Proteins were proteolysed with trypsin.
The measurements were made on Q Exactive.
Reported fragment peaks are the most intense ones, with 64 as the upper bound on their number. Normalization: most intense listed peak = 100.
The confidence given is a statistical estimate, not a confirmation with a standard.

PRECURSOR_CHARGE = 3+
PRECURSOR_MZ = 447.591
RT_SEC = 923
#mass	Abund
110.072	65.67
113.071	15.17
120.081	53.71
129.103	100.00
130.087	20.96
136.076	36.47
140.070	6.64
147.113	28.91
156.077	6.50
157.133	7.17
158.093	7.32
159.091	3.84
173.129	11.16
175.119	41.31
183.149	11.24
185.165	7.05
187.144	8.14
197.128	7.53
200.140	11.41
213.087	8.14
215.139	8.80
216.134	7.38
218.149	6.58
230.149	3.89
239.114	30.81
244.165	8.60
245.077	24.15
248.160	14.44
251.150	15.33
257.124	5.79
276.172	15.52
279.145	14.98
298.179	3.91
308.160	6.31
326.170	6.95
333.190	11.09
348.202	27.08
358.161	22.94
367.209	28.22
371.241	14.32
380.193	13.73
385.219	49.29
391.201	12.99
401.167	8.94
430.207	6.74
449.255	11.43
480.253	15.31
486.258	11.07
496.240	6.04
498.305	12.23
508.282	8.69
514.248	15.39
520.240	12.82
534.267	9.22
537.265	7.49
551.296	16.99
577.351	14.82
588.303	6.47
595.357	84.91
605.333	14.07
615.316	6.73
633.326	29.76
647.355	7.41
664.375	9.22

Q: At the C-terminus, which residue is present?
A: Residue: lysine (K).

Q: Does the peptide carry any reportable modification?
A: No, nothing to report.

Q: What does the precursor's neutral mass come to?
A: The neutral mass is 1339.751 Da, from (m/z − 1.00728) × 3.

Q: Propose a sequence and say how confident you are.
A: FKDEIIPIHTK [0.99]

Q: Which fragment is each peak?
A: 110.072 Imm-H, 120.081 Imm-F, 129.103 y1-H2O, 130.087 y1-NH3, 147.113 y1, 230.149 y2-H2O, 239.114 int HT, 245.077 int DE, 248.160 y2, 251.150 int IH, 276.172 b2, 298.179 y5(2+), 308.160 b5-H2O(2+), 348.202 int PIH, 358.161 int DEI, 367.209 y3-H2O, 385.219 y3, 391.201 b3, 449.255 int PIHT, 486.258 int KDEI, 498.305 y4, 520.240 b4, 577.351 y5-H2O, 595.357 y5, 605.333 a5, 615.316 b5-H2O, 633.326 b5